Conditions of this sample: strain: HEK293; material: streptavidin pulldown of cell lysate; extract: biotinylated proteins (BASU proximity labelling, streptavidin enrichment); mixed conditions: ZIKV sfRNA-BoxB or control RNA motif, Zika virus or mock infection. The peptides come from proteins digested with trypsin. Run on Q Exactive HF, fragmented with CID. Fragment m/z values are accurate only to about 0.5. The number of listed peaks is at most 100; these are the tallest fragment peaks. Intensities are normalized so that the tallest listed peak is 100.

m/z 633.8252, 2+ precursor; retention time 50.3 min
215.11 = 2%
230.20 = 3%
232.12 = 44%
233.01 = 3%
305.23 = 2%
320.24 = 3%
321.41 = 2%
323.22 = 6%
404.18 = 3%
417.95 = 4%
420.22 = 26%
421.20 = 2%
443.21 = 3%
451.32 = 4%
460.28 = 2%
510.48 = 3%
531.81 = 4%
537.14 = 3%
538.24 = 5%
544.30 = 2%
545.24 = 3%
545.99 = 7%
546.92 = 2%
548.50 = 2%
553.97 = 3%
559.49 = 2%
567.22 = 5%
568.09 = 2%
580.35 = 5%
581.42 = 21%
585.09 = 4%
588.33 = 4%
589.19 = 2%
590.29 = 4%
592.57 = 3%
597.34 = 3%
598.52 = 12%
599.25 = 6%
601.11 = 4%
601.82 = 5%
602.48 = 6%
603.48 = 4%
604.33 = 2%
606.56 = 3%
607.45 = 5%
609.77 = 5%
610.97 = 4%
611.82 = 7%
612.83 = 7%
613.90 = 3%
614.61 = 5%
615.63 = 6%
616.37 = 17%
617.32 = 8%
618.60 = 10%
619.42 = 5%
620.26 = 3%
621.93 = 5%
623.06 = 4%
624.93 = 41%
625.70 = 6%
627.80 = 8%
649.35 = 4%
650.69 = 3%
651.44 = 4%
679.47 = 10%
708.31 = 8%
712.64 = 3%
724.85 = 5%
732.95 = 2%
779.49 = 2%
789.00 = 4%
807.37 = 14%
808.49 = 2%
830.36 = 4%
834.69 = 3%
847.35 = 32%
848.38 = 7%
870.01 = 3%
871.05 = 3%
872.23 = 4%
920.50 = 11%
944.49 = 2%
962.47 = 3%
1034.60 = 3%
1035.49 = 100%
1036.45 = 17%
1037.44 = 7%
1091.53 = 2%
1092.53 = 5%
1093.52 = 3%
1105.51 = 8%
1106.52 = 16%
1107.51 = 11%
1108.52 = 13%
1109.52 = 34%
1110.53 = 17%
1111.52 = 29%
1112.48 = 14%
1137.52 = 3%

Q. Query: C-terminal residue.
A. Arginine, i.e. R.

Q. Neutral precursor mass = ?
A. Computed: 1265.636 Da. Method: (m/z − 1.00728) × 2.

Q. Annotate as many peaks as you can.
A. y2 at 232.12 | y4 at 460.28 | y7 at 847.35 | b1 at 420.22 | b3 at 708.31 | b4 at 807.37 | b5 at 920.50 | b6 at 1035.49 | b7 at 1092.53 | y2-NH3 at 215.11 | y4-NH3 at 443.21 | y7-NH3 at 830.36 | prec-H2O²⁺ at 624.93 | b1 M+1 at 421.20 | b4 M+1 at 808.49 | y7 M+1 at 848.38 | b6 M+1 at 1036.45 | b7 M+1 at 1093.52

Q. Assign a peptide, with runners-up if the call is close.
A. [TMTpro]-DC[Carbamidomethyl]QVIDGR [98%]

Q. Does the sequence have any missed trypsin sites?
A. No site was missed.